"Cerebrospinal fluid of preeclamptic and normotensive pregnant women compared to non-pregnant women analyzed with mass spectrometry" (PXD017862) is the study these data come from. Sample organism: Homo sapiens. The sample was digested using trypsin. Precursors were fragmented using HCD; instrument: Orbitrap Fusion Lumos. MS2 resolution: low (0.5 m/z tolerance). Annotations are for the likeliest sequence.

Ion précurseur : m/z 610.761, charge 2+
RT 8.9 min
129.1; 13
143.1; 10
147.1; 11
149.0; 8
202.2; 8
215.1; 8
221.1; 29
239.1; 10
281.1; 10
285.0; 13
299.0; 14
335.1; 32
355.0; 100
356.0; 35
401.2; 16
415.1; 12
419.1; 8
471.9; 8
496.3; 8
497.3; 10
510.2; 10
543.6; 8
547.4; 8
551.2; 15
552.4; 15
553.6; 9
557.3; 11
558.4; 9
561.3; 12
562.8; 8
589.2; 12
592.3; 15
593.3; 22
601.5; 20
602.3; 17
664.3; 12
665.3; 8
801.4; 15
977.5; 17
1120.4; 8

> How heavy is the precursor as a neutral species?
With 1.00728 as the proton mass, (m/z − 1.00728) × 2 = 1219.507 Da.

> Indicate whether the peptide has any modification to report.
Yes. Modification(s): carbamidomethylation on C9.

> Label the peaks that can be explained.
335.1 = y2, 401.2 = y6^2, 801.4 = y6, 551.2 = y4, 664.3 = y5, 557.3 = b5, 510.2 = y8^2, 202.2 = b2

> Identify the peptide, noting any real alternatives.
NSSMHITDC[Carbamidomethyl]R
Match probability: 99%

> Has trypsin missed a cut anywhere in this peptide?
Missed cleavages: none.